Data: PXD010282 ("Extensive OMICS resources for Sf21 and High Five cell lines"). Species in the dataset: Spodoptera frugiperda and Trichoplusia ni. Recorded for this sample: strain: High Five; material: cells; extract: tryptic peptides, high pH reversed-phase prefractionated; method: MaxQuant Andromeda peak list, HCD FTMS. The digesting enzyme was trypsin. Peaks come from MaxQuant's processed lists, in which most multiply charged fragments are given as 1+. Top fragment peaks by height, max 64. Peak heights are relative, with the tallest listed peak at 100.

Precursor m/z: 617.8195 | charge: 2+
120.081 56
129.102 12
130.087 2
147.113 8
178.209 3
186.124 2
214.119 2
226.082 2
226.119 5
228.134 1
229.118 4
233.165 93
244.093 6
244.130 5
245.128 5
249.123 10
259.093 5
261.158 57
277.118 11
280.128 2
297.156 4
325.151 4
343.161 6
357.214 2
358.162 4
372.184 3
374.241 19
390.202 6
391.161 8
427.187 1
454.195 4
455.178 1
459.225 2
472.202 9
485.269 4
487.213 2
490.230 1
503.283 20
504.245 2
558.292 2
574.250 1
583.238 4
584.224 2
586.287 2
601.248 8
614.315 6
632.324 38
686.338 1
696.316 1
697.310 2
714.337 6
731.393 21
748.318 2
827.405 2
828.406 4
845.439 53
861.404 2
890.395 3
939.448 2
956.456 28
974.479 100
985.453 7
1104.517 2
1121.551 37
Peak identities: 147.11 -> y1 +K; 374.24 -> y3 +LN; 503.28 -> y4 +E; 632.32 -> y5 +E; 731.39 -> y6 +V; 845.44 -> y7 +N; 1121.55 -> y9 +FE; 261.16 -> b2 +LF; 390.20 -> b3 +E; 504.25 -> b4 +N; 861.40 -> b7 +VEE; 974.48 -> b8 +L; 129.10 -> y1-H2O; 130.09 -> y1-NH3; 244.13 -> y2-NH3; 357.21 -> y3-NH3; 485.27 -> y4-H2O; 614.32 -> y5-H2O; 828.41 -> y7-NH3; 1104.52 -> y9-NH3; 487.21 -> b4-NH3; 586.29 -> b5-NH3; 714.34 -> b6-H2O; 233.17 -> a2; 186.12 -> NV-CO internal; 214.12 -> NV internal; 226.08 -> EN-H2O internal; 228.13 -> LN internal; 229.12 -> VE internal; 244.09 -> EN internal; 249.12 -> FE-CO internal; 259.09 -> EE internal; 277.12 -> FE internal; 325.15 -> ENV-H2O internal; 343.16 -> ENV internal; 358.16 -> VEE internal; 391.16 -> FEN internal; 472.20 -> ENVE internal; 490.23 -> FENV internal; 120.08 -> F immonium
Proposed peptide: LFENVEELNK 0.99
PTMs: none; Theoretical neutral mass: 1233.6241 Da; Cleavages seen: 9 of 9; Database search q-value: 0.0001; Source protein: Small subunit processome component 20 homolog (LOC113494703, A0A7E5VKX4); Order not shown by the fragments: none